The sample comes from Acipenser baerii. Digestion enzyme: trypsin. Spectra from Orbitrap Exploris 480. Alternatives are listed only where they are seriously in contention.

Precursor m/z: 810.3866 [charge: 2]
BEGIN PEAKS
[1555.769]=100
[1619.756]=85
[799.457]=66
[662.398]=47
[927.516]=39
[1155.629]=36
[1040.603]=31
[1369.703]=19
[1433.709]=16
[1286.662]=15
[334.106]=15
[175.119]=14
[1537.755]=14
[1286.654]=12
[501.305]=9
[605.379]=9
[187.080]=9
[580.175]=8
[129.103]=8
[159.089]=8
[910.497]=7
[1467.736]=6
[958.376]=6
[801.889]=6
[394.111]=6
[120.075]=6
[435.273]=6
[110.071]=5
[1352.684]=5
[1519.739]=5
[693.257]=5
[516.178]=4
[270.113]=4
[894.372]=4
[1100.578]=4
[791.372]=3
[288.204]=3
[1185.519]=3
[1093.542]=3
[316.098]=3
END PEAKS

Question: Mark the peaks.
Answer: {"y1": 175.119, "y2": 288.204, "y3": 435.273, "y5": 605.379, "y6": 662.398, "y7": 799.457, "y8": 927.516, "y9": 1040.603, "y10": 1155.629, "y11": 1286.662, "y12": 1433.709, "b3": 334.106, "b5": 580.175, "b6": 693.257, "b8": 958.376, "b11": 1185.519, "y8-NH3": 910.497, "y12-CH4SO": 1369.703, "b3-H2O": 316.098, "b5-CH4SO": 516.178, "b8-CH4SO": 894.372, "M(ox)MD internal": 394.111, "Imm-H": 110.071}

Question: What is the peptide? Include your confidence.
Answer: {"GEM(ox)MDLQHGGLFLR": "confident, 99%"}

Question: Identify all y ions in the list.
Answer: y1, y2, y3, y5, y6, y7, y8, y9, y10, y11 and y12.

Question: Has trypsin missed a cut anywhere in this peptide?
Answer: No, none.

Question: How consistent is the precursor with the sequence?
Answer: Error -0.6 ppm vs. calculated m/z 810.3871.

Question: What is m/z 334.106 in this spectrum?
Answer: m/z 334.106 represents b3, namely the first 3 residues (GEM), charge 1+.